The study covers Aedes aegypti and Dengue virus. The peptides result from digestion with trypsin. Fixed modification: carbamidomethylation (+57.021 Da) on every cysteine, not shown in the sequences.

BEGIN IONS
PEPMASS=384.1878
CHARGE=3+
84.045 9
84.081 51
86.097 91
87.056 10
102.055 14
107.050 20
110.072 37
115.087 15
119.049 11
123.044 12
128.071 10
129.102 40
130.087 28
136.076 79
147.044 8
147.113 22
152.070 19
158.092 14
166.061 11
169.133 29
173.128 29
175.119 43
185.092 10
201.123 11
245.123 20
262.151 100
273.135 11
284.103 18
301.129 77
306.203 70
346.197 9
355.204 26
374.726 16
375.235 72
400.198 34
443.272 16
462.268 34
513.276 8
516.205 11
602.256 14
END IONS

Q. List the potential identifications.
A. {"YHVSDSSLSR": "99%"}

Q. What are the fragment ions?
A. 175.119 [y1 +R]; 262.151 [y2 +S]; 375.235 [y3 +L]; 462.268 [y4 +S]; 301.129 [b2 +YH]; 400.198 [b3 +V]; 602.256 [b5 +SD]; 158.092 [y1-NH3]; 245.123 [y2-NH3]; 273.135 [a2]; 173.128 [int(SL-CO)]; 201.123 [int(SL)]; 86.097 [imm(L/I)]; 110.072 [imm(H)]; 136.076 [imm(Y)]

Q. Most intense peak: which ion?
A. m/z 262.151, ion y2, the last 2 residues (SR), charge 1+.

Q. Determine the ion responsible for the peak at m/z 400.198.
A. The peak at m/z 400.198 is the ion b3, which here means the first 3 residues (YHV), charge 1+.

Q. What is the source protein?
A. AAEL011995-PA (AaeL_AAEL011995, A0A1S4FUT8, Aedes aegypti), residues 198 to 207.

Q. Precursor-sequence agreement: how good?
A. The calculated m/z is 384.1878, so the error is +0.1 ppm.